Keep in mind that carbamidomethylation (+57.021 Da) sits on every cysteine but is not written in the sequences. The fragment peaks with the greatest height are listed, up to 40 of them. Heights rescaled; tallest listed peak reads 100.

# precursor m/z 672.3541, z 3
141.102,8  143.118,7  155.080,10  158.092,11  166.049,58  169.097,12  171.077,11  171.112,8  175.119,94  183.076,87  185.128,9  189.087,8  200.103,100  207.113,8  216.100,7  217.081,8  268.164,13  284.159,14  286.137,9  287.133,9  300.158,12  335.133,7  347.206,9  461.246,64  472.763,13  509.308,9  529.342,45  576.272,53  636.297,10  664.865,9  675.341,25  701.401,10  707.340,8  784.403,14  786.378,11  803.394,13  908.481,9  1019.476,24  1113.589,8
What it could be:
1. AQSTLADVVADSRGDLVAAR: strong, 90%
Modified residues: none; Calculated monoisotopic mass: 2014.0443 Da; Share of listed intensity explained: 52%; Backbone bonds with an ion: 7 of 19; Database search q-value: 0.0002; Precursor neutral mass: 2014.040 Da; Stretches of unproven order: A1-Q2, T4-D7, V8-D11, S12-R13, G14-D15, L16-A19
Fragment ions: 175.119 y1; 529.342 y5; 701.401 y7; 472.763 y9 2+; 664.865 y13 2+; 908.481 y18 2+; 200.103 b2; 287.133 b3; 158.092 y1-NH3; 183.076 b2-NH3; 143.118 VA-CO internal; 171.077 ST-H2O internal; 171.112 VA internal; 185.128 LA internal; 189.087 ST internal; 286.137 ADV internal

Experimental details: Sample species: Microbacterium sp. LEw-1055. The sample: strain: Viu22. The digesting enzyme was trypsin. Mass spectrometer: Q Exactive HF.